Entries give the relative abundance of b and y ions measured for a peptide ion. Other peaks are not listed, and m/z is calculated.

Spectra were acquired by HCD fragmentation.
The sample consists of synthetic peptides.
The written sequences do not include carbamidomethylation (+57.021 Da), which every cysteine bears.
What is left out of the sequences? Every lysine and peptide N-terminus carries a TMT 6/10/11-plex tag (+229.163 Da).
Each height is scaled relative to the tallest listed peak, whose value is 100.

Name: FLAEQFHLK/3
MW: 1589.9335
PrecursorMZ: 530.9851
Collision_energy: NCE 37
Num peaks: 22
313.713 39 y3^2+
376.276 67 y1
377.239 10 b1
387.247 6 y4^2+
451.276 1 y5^2+
489.360 100 y2
490.323 15 b2
515.798 1 y6^2+
551.316 2 y7^2+
551.798 10 b7^2+
561.360 38 b3
607.858 3 y8^2+
608.340 3 b8^2+
626.419 39 y3
690.402 53 b4
773.487 11 y4
818.461 62 b5
901.546 2 y5
965.529 34 b6
1030.588 1 y6
1101.625 2 y7
1102.588 2 b7

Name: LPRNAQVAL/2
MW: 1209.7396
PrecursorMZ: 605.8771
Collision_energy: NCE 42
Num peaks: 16
132.102 21 y1
203.139 21 y2
343.254 68 b1
355.729 15 b4^2+
391.248 18 b5^2+
440.307 3 b2
455.277 100 b6^2+
504.811 28 b7^2+
540.330 16 b8^2+
710.451 4 b4
771.447 2 y7
781.488 8 b5
868.500 40 y8
909.547 19 b6
1008.615 3 b7
1079.652 2 b8

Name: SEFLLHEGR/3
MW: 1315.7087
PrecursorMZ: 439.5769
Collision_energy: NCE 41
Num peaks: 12
175.119 14 y1
232.140 31 y2
249.625 25 y4^2+
317.202 15 b1
361.183 30 y3
446.245 100 b2
498.242 33 y4
593.313 75 b3
611.326 17 y5
706.397 19 b4
724.410 3 y6
819.481 2 b5

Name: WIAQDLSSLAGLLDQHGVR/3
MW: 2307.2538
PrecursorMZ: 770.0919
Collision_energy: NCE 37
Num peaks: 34
175.119 9 y1
274.187 2 y2
331.209 12 y3
356.180 3 y6^2+
412.722 8 y7^2+
416.250 9 b1
468.268 11 y4
469.264 5 y8^2+
497.775 6 y9^2+
529.334 32 b2
533.294 9 y10^2+
589.836 1 y11^2+
596.326 35 y5
600.371 28 b3
633.352 2 y12^2+
676.868 2 y13^2+
711.353 30 y6
728.429 20 b4
824.437 35 y7
843.456 100 b5
937.521 13 y8
956.540 19 b6
994.543 70 y9
1043.572 14 b7
1065.580 60 y10
1067.578 4 b18^2+
1130.604 18 b8
1178.664 10 y11
1243.688 3 b9
1265.696 11 y12
1314.725 4 b10
1352.728 11 y13
1371.747 6 b11
1484.831 2 b12

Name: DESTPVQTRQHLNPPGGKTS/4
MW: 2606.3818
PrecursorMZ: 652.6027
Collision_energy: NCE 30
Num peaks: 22
345.197 1 b1
388.229 14 y6^2+
436.756 100 y7^2+
474.240 1 b2
493.777 3 y8^2+
503.593 7 b11^3+
541.288 5 b12^3+
561.272 1 b3
579.302 46 b13^3+
611.653 12 b14^3+
621.377 2 y4
622.328 1 b9^2+
662.319 5 b4
678.398 7 y5
686.357 5 b10^2+
754.886 18 b11^2+
775.451 21 y6
811.428 13 b12^2+
868.450 53 b13^2+
872.504 12 y7
875.482 2 y14^2+
986.547 1 y8

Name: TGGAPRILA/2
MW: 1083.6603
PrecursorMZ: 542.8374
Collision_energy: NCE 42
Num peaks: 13
203.139 13 y2
331.218 11 b1
385.230 65 b6^2+
388.239 5 b2
441.772 7 b7^2+
445.261 21 b3
498.314 9 b8^2+
516.298 100 b4
569.377 13 y5
640.414 3 y6
697.436 7 y7
754.457 22 y8
882.536 2 b7

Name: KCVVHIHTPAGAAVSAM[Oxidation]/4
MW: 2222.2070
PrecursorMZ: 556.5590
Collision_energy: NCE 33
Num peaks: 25
166.053 100 y1
237.090 31 y2
294.218 2 b1^2+
324.122 11 y3
423.191 1 y4
423.767 2 b3^2+
444.937 7 b7^3+
473.301 7 b4^2+
478.620 21 b8^3+
510.971 3 b9^3+
534.650 13 b10^3+
541.831 25 b5^2+
553.657 39 b11^3+
577.336 86 b12^3+
598.373 17 b6^2+
601.015 62 b13^3+
634.038 2 b14^3+
663.049 3 b15^3+
666.902 15 b7^2+
717.426 20 b8^2+
801.471 1 b10^2+
829.982 3 b11^2+
865.500 6 b12^2+
901.019 10 b13^2+
945.596 1 b4

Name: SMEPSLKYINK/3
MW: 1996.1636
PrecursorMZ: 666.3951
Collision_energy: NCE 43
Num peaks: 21
317.202 88 b1
376.276 54 y1
448.243 57 b2
490.319 65 y2
562.366 10 y5^2+
577.285 100 b3
603.403 33 y3
616.360 26 b7^2+
618.908 5 y6^2+
662.424 5 y7^2+
674.338 8 b4
697.891 11 b8^2+
710.950 32 y8^2+
754.433 5 b9^2+
761.370 21 b5
766.466 37 y4
775.471 5 y9^2+
811.455 5 b10^2+
874.454 12 b6
1123.724 2 y5
1420.893 2 y8

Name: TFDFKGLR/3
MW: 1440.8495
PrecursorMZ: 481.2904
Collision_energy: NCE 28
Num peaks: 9
175.119 17 y1
331.218 1 b1
345.224 1 y3
425.279 100 y5^2+
549.323 11 b5^2+
556.327 4 y7^2+
577.834 17 b6^2+
593.313 36 b3
634.376 24 b7^2+

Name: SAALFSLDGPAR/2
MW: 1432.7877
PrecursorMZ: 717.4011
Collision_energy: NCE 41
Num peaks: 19
175.119 18 y1
317.202 12 b1
343.209 3 y3
388.239 15 b2
400.230 100 y4
459.276 27 b3
515.257 2 y5
572.361 23 b4
628.341 1 y6
715.373 2 y7
719.429 13 b5
806.461 10 b6
862.442 3 y8
919.545 1 b7
975.526 3 y9
1034.572 9 b8
1046.563 3 y10
1091.593 3 b9
1117.600 3 y11